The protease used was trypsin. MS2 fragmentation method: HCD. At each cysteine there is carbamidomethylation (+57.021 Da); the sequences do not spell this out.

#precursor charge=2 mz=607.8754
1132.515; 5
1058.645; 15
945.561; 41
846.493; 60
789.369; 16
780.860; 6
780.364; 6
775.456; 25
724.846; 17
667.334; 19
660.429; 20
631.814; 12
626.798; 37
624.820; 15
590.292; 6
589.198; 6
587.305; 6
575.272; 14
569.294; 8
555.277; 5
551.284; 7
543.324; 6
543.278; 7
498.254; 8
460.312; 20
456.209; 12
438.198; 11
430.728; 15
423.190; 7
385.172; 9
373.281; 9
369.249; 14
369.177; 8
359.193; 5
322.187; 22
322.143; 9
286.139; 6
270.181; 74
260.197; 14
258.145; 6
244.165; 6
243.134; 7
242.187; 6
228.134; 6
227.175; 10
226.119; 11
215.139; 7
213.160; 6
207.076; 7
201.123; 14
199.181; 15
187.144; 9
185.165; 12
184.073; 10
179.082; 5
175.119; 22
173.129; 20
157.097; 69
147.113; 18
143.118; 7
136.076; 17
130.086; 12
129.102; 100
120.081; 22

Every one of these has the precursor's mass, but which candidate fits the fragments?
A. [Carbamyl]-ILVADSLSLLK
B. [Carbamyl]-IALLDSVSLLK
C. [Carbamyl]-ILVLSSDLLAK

Best fit: A

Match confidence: very high, 99%
Annotation: a1 129.102 | y1-NH3 130.086 | y1 147.113 | b1 157.097 | int SL-CO 173.129 | int LV-CO 185.165 | int LL-CO 199.181 | int SL 201.123 | int LV 213.160 | int LL 227.175 | a2 242.187 | y2 260.197 | b2 270.181 | int VAD 286.139 | b3 369.249 | y3 373.281 | y4 460.312 | y6 660.429 | y7 775.456 | y8 846.493 | y9 945.561 | y10 1058.645